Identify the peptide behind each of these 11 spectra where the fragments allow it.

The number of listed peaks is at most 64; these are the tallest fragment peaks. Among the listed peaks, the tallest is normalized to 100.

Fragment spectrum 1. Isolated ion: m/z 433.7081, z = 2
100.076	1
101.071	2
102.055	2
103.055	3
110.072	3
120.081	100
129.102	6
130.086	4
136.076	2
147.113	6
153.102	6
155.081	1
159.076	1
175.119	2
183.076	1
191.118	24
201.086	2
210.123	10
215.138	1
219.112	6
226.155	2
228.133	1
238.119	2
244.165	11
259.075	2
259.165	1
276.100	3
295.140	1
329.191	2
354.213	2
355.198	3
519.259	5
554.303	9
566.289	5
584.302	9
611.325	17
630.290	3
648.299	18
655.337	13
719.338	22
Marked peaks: 147.113: y1 +K; 244.165: y2 +P; 519.259: y4 +M[Oxidation]Q; 648.299: y5 +E; 719.338: y6 +A; 219.112: b2 +FA; 129.102: y1-H2O; 130.086: y1-NH3; 226.155: y2-H2O; 354.213: y3-H2O; 355.198: y3-NH3; 584.302: y5-CH4SO; 630.290: y5-H2O; 655.337: y6-CH4SO; 191.118: a2; 183.076: AE-H2O internal; 201.086: AE internal; 276.100: M[Oxidation]Q internal; 101.071: imm. Q; 102.055: imm. E; 120.081: imm. F
Interpretation: FAEM[Oxidation]QPK - 90%
Explained intensity: 77%
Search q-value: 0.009
Measured neutral mass: 865.402 Da

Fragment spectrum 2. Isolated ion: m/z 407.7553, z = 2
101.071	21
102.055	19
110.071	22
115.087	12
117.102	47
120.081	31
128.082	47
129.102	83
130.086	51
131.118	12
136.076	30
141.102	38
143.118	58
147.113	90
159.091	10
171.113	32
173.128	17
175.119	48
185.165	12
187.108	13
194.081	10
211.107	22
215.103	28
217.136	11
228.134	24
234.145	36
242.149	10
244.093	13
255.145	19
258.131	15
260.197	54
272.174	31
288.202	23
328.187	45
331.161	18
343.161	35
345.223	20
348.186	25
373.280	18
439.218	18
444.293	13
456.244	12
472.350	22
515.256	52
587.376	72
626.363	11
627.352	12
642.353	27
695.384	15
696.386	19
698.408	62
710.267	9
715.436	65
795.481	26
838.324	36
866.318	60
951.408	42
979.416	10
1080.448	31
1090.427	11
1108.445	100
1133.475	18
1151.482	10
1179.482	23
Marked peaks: 147.113: y1 +K; 260.197: y2 +L; 373.280: y3 +L; 472.350: y4 +V; 587.376: y5 +D; 715.436: y6 +Q; 228.134: b2 +VQ; 343.161: b3 +D; 129.102: y1-H2O; 130.086: y1-NH3; 698.408: y6-NH3; 211.107: b2-NH3; 328.187: DVL internal; 456.244: QDVL internal; 101.071: imm. Q
Interpretation: VQDVLLK - 95%
Explained intensity: 35%
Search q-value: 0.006
Measured neutral mass: 813.496 Da

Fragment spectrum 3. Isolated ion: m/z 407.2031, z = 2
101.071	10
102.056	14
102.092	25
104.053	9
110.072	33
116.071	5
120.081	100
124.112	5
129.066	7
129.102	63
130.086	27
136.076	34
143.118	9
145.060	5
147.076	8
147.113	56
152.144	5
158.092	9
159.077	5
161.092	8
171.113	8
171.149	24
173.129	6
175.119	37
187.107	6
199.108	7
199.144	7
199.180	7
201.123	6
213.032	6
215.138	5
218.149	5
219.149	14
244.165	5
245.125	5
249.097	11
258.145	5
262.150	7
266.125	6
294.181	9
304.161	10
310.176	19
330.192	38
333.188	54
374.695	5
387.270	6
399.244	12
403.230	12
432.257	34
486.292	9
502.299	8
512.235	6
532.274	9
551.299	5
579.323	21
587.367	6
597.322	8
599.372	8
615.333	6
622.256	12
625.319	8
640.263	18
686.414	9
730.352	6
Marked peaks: 147.113: y1 +K; 310.176: y2 +Y; 512.235: y4 +SD; 625.319: y5 +I; 129.102: y1-H2O; 130.086: y1-NH3; 304.161: y5-H2O++; 161.092: a2; 136.076: imm. Y
Interpretation: TSISDYK - 65%
Measured neutral mass: 812.392 Da

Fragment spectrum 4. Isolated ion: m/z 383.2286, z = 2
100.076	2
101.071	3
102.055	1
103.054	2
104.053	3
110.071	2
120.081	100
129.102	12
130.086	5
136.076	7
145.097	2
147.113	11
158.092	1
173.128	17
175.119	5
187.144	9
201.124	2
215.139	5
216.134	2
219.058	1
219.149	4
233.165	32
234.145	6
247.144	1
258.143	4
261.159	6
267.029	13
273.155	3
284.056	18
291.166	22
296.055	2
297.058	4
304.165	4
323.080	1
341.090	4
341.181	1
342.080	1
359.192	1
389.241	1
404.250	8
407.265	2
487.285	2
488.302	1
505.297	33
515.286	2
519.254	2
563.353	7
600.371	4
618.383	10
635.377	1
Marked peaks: 147.113: y1 +K; 234.145: y2 +S; 291.166: y3 +G; 404.250: y4 +L; 505.297: y5 +T; 618.383: y6 +L; 261.159: b2 +FL; 129.102: y1-H2O; 130.086: y1-NH3; 216.134: y2-H2O; 273.155: y3-H2O; 487.285: y5-H2O; 600.371: y6-H2O; 233.165: a2; 187.144: LT-CO internal; 215.139: LT internal; 258.143: LGS internal; 359.192: TLGS internal; 120.081: imm. F
Interpretation: FLTLGSK - 95%
Explained intensity: 70%
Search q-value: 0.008
Measured neutral mass: 764.443 Da

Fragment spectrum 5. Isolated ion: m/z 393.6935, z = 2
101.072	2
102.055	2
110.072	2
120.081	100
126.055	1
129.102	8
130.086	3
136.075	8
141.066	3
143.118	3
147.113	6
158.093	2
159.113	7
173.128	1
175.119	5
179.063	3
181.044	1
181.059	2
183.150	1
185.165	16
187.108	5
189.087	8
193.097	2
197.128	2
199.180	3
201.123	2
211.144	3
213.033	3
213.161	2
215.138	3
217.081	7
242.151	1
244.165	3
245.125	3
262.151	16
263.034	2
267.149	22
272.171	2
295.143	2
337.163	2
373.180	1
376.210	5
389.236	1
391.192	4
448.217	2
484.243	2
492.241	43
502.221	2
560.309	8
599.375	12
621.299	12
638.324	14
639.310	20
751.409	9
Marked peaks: nothing assigned
Interpretation: none found
Measured neutral mass: 785.372 Da

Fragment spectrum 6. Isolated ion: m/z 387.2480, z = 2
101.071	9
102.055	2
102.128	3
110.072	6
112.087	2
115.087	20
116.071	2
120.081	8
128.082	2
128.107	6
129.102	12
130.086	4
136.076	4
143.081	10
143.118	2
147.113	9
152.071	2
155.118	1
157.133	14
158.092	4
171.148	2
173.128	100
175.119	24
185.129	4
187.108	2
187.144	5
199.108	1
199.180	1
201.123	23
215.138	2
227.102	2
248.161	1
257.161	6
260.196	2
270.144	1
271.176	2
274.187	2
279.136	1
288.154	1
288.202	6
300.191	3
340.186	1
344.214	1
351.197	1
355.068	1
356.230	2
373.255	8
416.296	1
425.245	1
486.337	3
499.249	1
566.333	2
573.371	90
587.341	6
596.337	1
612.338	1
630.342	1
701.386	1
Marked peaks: 175.119: y1 +R; 274.187: y2 +V; 373.255: y3 +V; 486.337: y4 +I; 573.371: y5 +S; 201.123: b2 +TV; 288.154: b3 +S; 158.092: y1-NH3; 257.161: y2-NH3; 356.230: y3-NH3; 270.144: b3-H2O; 173.128: a2; 187.108: VS internal; 300.191: VSI internal; 112.087: imm. R-NH3
Interpretation: TVSIVVR - 80%
Measured neutral mass: 772.481 Da

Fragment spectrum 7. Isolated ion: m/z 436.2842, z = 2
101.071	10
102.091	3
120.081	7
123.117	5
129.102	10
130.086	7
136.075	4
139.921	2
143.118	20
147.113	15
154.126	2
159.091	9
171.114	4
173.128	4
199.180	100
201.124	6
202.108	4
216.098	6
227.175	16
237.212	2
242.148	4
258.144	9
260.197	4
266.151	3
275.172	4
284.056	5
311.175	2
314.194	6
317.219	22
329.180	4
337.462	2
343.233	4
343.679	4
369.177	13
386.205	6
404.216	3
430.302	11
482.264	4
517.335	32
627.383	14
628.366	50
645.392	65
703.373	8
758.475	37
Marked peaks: 147.113: y1 +K; 260.197: y2 +L; 317.219: y3 +G; 430.302: y4 +L; 517.335: y5 +S; 645.392: y6 +Q; 758.475: y7 +L; 227.175: b2 +LL; 129.102: y1-H2O; 130.086: y1-NH3; 627.383: y6-H2O; 628.366: y6-NH3; 314.194: y6-H2O++; 199.180: a2; 143.118: LG-CO internal; 171.114: LG internal; 173.128: SL-CO internal; 201.124: SL internal; 216.098: QS internal; 242.148: LQ internal; 258.144: SLG internal; 329.180: LQS internal; 386.205: QSLG internal; 101.071: imm. Q
Interpretation: LLQSLGLK - 99%
Explained intensity: 84%
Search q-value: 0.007
Measured neutral mass: 870.554 Da

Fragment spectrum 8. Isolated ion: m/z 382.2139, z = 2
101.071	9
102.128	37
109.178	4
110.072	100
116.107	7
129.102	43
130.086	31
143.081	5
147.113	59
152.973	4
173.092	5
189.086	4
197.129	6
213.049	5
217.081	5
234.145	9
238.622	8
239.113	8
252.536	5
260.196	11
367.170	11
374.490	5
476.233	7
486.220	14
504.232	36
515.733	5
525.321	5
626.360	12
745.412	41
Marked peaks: 147.113: y1 +K; 260.196: y2 +L; 525.321: y5 +GAH; 626.360: y6 +T; 239.113: b2 +HT; 367.170: b4 +GA; 504.232: b5 +H; 129.102: y1-H2O; 130.086: y1-NH3; 486.220: b5-H2O; 476.233: a5; 110.072: imm. H
Interpretation: HTGAHLK - 85%
Explained intensity: 67%
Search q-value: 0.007
Measured neutral mass: 762.413 Da

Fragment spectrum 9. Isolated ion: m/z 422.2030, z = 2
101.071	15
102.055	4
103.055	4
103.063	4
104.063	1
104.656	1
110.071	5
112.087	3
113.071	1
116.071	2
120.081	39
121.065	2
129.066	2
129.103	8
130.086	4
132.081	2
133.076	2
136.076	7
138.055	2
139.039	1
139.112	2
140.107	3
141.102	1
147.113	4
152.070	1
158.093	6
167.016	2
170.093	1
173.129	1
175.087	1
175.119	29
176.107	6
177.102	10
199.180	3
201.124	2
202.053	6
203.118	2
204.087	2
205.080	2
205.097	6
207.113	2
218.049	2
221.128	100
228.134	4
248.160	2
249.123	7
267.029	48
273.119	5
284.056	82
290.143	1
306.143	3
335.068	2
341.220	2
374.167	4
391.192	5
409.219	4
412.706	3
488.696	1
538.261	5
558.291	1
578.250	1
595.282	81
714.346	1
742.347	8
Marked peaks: nothing assigned
Interpretation: unidentified
Measured neutral mass: 842.391 Da

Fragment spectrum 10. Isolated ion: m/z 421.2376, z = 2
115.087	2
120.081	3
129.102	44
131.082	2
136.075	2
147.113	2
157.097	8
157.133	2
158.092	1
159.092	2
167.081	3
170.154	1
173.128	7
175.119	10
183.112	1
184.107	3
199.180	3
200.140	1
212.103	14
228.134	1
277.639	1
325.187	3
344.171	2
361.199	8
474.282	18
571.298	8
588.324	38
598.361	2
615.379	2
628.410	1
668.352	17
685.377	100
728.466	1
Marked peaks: 175.119: y1 +R; 361.199: y2 +W; 474.282: y3 +L; 588.324: y4 +N; 685.377: y5 +P; 157.097: b2 +GV; 158.092: y1-NH3; 344.171: y2-NH3; 571.298: y4-NH3; 668.352: y5-NH3; 129.102: a2; 184.107: PN-CO internal; 200.140: NL-CO internal; 212.103: PN internal; 228.134: NL internal; 325.187: PNL internal; 159.092: imm. W
Interpretation: GVPNLWR - 85%
Explained intensity: 89%
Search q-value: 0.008
Measured neutral mass: 840.461 Da

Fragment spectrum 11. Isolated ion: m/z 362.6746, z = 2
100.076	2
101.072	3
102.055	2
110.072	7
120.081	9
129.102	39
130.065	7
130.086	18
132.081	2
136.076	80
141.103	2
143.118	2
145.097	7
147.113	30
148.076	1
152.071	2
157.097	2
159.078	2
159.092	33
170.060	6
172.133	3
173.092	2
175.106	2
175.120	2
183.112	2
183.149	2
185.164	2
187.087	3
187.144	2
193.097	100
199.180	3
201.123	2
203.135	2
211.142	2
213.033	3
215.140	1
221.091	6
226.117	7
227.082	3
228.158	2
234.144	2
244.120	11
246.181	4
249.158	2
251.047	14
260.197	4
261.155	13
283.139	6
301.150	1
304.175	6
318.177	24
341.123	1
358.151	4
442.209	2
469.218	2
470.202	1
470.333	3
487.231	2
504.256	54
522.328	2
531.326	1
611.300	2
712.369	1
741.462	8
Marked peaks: nothing assigned
Interpretation: no confident match
Measured neutral mass: 723.335 Da

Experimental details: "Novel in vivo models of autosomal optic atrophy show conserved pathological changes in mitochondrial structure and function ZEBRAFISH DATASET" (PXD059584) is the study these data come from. In terms of species, the sample is from Danio rerio. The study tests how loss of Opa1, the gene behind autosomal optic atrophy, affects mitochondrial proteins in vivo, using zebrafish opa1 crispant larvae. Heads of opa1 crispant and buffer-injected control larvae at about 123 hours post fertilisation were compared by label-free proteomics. Experimental condition: material: larval heads. Protease for the digest: trypsin. These spectra were measured on Q Exactive. Peaks come from MaxQuant's processed lists, in which most multiply charged fragments are given as 1+.